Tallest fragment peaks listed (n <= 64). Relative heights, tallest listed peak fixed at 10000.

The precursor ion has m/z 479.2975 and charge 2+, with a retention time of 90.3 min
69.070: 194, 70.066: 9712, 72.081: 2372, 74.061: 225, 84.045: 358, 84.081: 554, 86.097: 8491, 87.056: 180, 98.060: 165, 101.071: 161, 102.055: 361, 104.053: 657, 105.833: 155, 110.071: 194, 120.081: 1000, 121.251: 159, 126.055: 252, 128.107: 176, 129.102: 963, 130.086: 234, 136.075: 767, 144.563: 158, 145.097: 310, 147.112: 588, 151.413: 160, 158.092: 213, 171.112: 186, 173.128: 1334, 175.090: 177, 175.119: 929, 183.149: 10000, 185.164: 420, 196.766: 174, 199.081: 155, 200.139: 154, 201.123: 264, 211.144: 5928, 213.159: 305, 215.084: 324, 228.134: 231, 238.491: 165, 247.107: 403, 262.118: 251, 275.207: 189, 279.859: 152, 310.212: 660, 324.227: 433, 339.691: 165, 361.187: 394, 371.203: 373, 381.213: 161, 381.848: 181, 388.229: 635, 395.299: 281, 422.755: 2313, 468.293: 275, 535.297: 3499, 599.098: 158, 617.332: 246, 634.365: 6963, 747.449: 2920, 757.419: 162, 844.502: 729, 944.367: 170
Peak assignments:
175.119: y1 +R
388.229: y3 +NV
535.297: y4 +F
634.365: y5 +V
747.449: y6 +L
844.502: y7 +P
422.755: y7 2+
211.144: b2 +LP
324.227: b3 +L
158.092: y1-NH3
371.203: y3-NH3
183.149: a2
185.164: internal LV-CO
213.159: internal LV
262.118: internal FN
310.212: internal PLV
361.187: internal VFN
70.066: immonium P
72.081: immonium V
86.097: immonium L/I
87.056: immonium N
120.081: immonium F
Candidate: LPLVFNVR
Match probability: 65%
Runners-up: LPIVFNVR, probability 30%
Leucine and isoleucine cannot be told apart here.
Observed mass: 956.580 Da

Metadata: Material from Dicentrarchus labrax was analysed. The sample: material: liver; time: 85 days of feeding. The peptides result from digestion with trypsin. MS used: Q Exactive.